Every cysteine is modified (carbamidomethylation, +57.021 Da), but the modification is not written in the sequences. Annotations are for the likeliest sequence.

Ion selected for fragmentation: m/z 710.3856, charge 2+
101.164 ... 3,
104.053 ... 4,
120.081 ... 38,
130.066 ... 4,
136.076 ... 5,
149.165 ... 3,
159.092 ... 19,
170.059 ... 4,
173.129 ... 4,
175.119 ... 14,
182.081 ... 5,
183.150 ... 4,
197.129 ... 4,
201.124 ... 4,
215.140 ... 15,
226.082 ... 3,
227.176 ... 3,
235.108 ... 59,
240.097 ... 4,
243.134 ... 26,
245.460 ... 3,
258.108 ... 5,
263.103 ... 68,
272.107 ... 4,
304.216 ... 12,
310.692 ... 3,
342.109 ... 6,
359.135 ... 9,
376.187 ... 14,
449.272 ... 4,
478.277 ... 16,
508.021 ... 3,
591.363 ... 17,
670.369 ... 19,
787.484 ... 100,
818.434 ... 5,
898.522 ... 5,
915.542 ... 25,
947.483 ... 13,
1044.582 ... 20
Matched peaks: {"120.081": "imm. F", "175.119": "y1+", "197.129": "int PV", "215.140": "int LE-CO", "235.108": "a2+", "240.097": "int EQ-H2O", "243.134": "int LE", "258.108": "int EQ", "263.103": "b2+", "376.187": "b3+", "478.277": "y4+", "591.363": "y5+", "787.484": "y7+", "898.522": "y8-NH3+", "915.542": "y8+", "1044.582": "y9+"}
Peptide call: DFLEQPVLGFVR, probability 0.99
Formula: C67H102N16O18
Calculated mass: 1418.7558 Da
Precursor mass error: +0.6 ppm
Bond coverage: 7 of 11
Source protein: Band 3 anion transport protein (SLC4A1, P02730)
Protein positions: 235-246
Measured neutral mass: 1418.757 Da
Order not shown by the fragments: D1-F2, P6-V7, G9-V11

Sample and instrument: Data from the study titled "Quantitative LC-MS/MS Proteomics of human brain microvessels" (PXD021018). Organism of origin: Homo sapiens. Label-free quantitative proteomics of microvessels isolated from human brain samples to measure drug-metabolizing enzymes, transporters and other proteins for use in physiologically based pharmacokinetic models. The samples are individual donor brains. Conditions of this sample: material: brain microvessels; extract: tryptic peptides (FASP). Proteolysis was carried out with trypsin. These are HCD spectra acquired on Q Exactive HF.